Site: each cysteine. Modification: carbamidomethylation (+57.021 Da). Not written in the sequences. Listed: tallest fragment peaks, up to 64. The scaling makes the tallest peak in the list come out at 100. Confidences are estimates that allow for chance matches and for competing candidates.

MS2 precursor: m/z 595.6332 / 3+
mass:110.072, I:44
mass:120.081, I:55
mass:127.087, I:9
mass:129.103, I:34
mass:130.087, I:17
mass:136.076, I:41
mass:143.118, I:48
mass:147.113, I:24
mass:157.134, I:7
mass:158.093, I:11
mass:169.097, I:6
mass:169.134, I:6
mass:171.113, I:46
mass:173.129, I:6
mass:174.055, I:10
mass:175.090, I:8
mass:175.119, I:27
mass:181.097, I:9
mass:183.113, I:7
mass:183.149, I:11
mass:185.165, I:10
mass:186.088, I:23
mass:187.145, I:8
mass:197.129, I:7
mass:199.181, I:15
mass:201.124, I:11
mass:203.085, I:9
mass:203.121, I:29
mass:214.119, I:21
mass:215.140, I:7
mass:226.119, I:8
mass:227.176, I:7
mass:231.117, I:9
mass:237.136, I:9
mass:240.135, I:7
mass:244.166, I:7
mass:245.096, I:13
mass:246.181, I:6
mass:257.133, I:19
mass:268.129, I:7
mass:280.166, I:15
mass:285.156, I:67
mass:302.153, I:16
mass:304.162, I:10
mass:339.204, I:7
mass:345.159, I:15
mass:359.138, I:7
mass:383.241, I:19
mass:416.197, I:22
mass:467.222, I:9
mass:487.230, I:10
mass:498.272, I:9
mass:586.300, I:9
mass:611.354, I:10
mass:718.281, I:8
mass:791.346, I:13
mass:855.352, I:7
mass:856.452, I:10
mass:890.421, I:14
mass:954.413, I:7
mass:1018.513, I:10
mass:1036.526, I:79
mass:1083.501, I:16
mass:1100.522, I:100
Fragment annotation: 147.113 -> y1; 246.181 -> y2; 383.241 -> y3; 498.272 -> y4; 611.354 -> y5; 1100.522 -> y9; 171.113 -> b2; 302.153 -> b3; 586.300 -> b6; 129.103 -> y1-H2O; 130.087 -> y1-NH3; 1036.526 -> y9-CH4SO; 1083.501 -> y9-NH3; 143.118 -> a2; 285.156 -> int VNA; 345.159 -> int MVN; 416.197 -> int AMVN; 110.072 -> imm. H
Match: VAMVNAVPMNM(+15.99)LDHVK
Conf.: moderate
Close rivals: VAMVNAVPM(+15.99)NMLDHVK, very low
Measured neutral mass: 1783.878 Da

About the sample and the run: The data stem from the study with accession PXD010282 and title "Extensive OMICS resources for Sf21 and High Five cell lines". Organisms in this study: Spodoptera frugiperda and Trichoplusia ni. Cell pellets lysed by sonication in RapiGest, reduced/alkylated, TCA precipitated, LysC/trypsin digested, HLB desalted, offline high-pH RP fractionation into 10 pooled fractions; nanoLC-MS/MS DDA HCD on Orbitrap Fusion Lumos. Conditions of this sample: strain: Sf21; material: cells; extract: tryptic peptides, high pH reversed-phase prefractionated; method: MaxQuant Andromeda peak list, HCD FTMS. Peptides were generated by digestion with trypsin. Peaks come from MaxQuant's processed lists, in which most multiply charged fragments are given as 1+.